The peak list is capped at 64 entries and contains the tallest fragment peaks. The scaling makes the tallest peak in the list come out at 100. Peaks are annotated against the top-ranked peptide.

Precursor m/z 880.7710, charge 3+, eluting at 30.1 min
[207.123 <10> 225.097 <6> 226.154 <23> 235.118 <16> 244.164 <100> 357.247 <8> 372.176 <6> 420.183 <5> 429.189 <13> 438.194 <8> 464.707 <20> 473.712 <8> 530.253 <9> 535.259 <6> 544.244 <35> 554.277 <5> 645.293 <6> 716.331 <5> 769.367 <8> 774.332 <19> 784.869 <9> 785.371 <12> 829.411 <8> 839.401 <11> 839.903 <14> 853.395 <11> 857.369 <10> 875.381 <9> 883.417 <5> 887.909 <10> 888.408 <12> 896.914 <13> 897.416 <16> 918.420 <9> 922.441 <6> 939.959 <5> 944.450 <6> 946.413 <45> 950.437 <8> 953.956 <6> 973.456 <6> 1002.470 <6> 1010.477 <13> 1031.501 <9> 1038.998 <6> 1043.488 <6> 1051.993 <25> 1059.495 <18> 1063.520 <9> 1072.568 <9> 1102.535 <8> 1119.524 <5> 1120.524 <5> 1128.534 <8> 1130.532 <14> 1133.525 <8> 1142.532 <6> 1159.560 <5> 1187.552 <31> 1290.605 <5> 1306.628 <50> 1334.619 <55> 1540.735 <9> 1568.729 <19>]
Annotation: 244.164 (y2) | 357.247 (y3) | 1072.568 (y9) | 544.244 (b6) | 645.293 (b7) | 774.332 (b8) | 875.381 (b9) | 438.194 (b9^2+) | 946.413 (b10) | 473.712 (b10^2+) | 1059.495 (b11) | 530.253 (b11^2+) | 1130.532 (b12) | 1187.552 (b13) | 1334.619 (b14) | 716.331 (b15^2+) | 1568.729 (b16) | 784.869 (b16^2+) | 853.395 (b17^2+) | 896.914 (b18^2+) | 1010.477 (b20^2+) | 1142.532 (b22^2+) | 226.154 (y2-H2O) | 857.369 (b9-H2O) | 429.189 (b9-H2O^2+) | 464.707 (b10-H2O^2+) | 887.909 (b18-H2O^2+) | 888.408 (b18-NH3^2+) | 944.450 (b19-H2O^2+) | 1051.993 (b21-H2O^2+) | 1133.525 (b22-H2O^2+) | 918.420 (a10) | 1031.501 (a11) | 1102.535 (a12) | 1159.560 (a13) | 1306.628 (a14) | 1540.735 (a16) | 207.123 (internal-PH-CO) | 225.097 (internal-HS) | 235.118 (internal-PH) | 372.176 (internal-PHH) | 785.371 (b16^2+ M+1) | 897.416 (b18^2+ M+1)
Leading candidate: RGAGSDTETALAGFPHHSINTYLPK
Confidence: 99%
Competing matches: none
PTMs: none
Calculated mass: 2639.3092 Da
Matched intensity: 84%
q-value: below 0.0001
From protein: DNA mismatch repair protein MutS (mutS, A5FJ63)
Position in protein: 58-82
Species: Flavobacterium johnsoniae
Measured neutral mass: 2639.291 Da

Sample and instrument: organism=Flavobacterium johnsoniae UW101. Conditions of this sample: strain: UW101; material: soluble fraction; extract: SDS-PAGE gel bands, trypsin digest. The peptides come from proteins digested with trypsin. The instrument in this experiment was Orbitrap Fusion Lumos.